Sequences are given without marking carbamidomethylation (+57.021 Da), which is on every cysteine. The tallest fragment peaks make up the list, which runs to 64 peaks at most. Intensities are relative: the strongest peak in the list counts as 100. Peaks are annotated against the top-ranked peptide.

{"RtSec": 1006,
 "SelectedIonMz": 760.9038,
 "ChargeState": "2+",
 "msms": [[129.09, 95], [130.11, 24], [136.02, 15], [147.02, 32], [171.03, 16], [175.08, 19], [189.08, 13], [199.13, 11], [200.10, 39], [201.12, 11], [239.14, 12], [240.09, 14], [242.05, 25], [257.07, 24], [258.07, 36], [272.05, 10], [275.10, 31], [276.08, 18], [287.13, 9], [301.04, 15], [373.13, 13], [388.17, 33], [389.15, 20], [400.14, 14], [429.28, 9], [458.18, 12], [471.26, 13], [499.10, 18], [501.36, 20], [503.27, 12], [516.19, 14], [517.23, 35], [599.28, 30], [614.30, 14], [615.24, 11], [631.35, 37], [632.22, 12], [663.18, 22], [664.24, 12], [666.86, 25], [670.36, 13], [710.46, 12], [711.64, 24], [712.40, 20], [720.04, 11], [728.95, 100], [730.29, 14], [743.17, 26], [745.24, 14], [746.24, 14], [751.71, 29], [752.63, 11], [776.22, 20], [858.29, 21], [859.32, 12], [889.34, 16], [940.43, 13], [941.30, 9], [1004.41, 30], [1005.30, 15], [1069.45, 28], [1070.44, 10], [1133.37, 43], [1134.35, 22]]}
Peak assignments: 147.02 -> y1 | 275.10 -> y2 | 516.19 -> y4 | 663.18 -> y5 | 776.22 -> y6 | 889.34 -> y7 | 1004.41 -> y8 | 1133.37 -> y9 | 631.35 -> y10^2 | 666.86 -> y11^2 | 710.46 -> y12^2 | 189.08 -> b2 | 517.23 -> b5 | 745.24 -> b7 | 858.29 -> b8 | 129.09 -> y1-H2O | 257.07 -> y2-H2O | 258.07 -> y2-NH3 | 171.03 -> b2-H2O | 242.05 -> b3-H2O | 614.30 -> b6-H2O | 388.17 -> y3 or b4 | 499.10 -> b5-H2O or y4-NH3 | 751.71 -> precursor-H2O^2 | 664.24 -> y5 M+1 | 859.32 -> b8 M+1 | 1134.35 -> y9 M+1
Top candidate: TSAKEDLLM[Oxidation]QIQK (high)
Elemental formula: C64H113N17O23S
Calculated mass: 1519.7916 Da
Precursor error: +1.0 ppm
Explained intensity: 51%
Bonds covered: 11 of 12
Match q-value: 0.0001
Protein match: Smrter, isoform G (Smr, M9PGZ8)
Protein positions: 731-743

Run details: Species in the dataset: Drosophila melanogaster and Homo sapiens. Conditions of this sample: strain: S2. The peptides come from proteins digested with trypsin. Instrument of acquisition: Orbitrap Fusion. Expect fragment mass errors of up to 0.5 m/z.